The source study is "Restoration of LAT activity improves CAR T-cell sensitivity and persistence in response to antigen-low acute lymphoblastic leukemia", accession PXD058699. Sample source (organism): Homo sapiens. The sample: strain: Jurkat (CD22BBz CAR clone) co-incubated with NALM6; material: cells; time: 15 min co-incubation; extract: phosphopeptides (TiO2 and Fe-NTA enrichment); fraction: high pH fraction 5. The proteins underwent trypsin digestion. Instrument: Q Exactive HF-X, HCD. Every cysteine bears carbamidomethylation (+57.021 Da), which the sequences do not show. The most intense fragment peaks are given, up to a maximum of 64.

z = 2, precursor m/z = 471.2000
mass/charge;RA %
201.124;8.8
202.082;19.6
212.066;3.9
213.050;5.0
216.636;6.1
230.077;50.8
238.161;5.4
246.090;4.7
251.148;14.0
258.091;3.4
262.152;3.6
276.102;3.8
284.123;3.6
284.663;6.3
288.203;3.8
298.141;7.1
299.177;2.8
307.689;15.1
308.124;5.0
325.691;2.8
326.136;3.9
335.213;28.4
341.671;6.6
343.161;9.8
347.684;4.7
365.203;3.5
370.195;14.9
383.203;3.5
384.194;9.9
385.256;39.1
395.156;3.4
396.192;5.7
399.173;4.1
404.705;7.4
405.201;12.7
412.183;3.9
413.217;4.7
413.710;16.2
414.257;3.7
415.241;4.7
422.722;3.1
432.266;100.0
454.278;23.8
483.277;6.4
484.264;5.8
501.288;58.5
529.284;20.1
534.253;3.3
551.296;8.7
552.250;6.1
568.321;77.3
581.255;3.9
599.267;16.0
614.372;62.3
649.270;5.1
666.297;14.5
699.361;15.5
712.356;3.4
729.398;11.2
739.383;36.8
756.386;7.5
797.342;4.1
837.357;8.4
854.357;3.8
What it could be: {"SGMNS(ph)PLR": "99%"}
Formula: C34H61N12O15PS; Error: +1.8 ppm; Matched intensity: 25%; Bond coverage: 6 of 7; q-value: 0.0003; Protein's organism: Homo sapiens
What each peak is: 568.321 y5-H3PO4 | 385.256 y3 | 454.278 y4-H3PO4 | 699.361 y6-H3PO4 | 666.297 y5 | 756.386 y7-H3PO4 | 284.663 y5-H3PO4++ | 552.250 y4 | 649.270 y5-NH3 | 797.342 y6 | 399.173 y6++ | 854.357 y7 | 276.102 b3 | 288.203 y2 | 258.091 b3-H2O